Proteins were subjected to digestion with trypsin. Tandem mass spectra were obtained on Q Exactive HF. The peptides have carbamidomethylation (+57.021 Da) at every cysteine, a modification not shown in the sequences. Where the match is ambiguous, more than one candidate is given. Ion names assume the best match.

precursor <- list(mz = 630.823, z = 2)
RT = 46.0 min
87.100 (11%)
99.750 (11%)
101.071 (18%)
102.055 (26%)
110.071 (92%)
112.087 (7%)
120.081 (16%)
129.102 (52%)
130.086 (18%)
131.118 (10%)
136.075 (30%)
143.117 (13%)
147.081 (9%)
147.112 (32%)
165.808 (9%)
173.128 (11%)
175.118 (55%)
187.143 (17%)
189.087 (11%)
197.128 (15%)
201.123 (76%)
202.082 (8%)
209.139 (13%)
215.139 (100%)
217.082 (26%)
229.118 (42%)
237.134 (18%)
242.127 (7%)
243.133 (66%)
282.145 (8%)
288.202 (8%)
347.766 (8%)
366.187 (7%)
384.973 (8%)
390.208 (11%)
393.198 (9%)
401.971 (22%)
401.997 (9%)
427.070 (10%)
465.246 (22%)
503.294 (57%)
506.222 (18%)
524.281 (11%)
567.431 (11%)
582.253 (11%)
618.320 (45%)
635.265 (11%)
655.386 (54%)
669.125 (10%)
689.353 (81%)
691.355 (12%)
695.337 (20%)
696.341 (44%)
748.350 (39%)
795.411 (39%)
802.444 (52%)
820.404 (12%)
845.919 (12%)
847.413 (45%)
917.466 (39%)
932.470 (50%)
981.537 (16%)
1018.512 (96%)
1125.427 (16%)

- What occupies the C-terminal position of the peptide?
  That is arginine (R).

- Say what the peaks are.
  imm(Q) 101.071; imm(E) 102.055; imm(R-NH3) 112.087; y1+ 175.118; a2+ 215.139; b2+ 243.133; y3+ 390.208; y4+ 503.294; y5+ 618.320; y6+ 689.353; y7+ 802.444; y8+ 917.466; y9+ 1018.512

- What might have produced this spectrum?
  LETDLADISQR (confident, 99%)

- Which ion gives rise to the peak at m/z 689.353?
  At m/z 689.353: y6+, corresponding to the last 6 residues (ADISQR), charge 1+.